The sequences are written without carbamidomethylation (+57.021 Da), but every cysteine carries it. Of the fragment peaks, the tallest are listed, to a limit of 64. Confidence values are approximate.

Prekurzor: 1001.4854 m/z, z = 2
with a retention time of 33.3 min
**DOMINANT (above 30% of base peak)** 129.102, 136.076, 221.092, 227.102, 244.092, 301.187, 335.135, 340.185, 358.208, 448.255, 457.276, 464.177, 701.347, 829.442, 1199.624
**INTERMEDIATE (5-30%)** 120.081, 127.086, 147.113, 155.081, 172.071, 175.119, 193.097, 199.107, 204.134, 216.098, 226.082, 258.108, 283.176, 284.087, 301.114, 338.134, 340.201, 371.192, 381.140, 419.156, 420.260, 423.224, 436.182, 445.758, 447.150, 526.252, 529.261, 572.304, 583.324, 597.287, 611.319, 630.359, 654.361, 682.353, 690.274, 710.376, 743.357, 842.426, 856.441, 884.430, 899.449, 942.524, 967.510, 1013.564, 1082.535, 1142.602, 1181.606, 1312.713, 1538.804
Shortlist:
  YGNEPEIGEALKEDVGPGK (99%)
Mods: none
Molecular formula: C87H136N22O32
Precursor error: -6.4 ppm
Share of listed intensity explained: 75%
Protein match: Aldo-keto reductase family 1 member A1 (AKR1A1, P14550)
Precursor neutral mass: 2000.956 Da
Order taken from the database: Y1-G2, P5-E6
What each peak is:
imm. Y 136.076
internal EP 227.102
y4 358.208
b3 335.135
y3 301.187
y5 457.276
y12 1199.624
b2 221.092
b4 464.177
y7 701.347
y1-H2O 129.102
internal PEI 340.185
y8 829.442
internal NE 244.092
internal EP-CO 199.107
y6 572.304
internal NE-H2O 226.082
y9 942.524
y10 1013.564
a4 436.182
internal GEA 258.108
y1 147.113
internal GNE 301.114
y2 204.134
internal PEIGEA 597.287
y12-H2O 1181.606
internal IGEA 371.192
b4-NH3 447.150
y15 1538.804
internal GN 172.071
internal NE-CO 216.098
internal GP 155.081
internal GP-CO 127.086
internal PEIGE 526.252
y13 1312.713
y3-H2O 283.176
y11 1142.602
b6 690.274
a2 193.097

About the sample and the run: Organism of origin: Homo sapiens. The spectra were recorded with HCD fragmentation.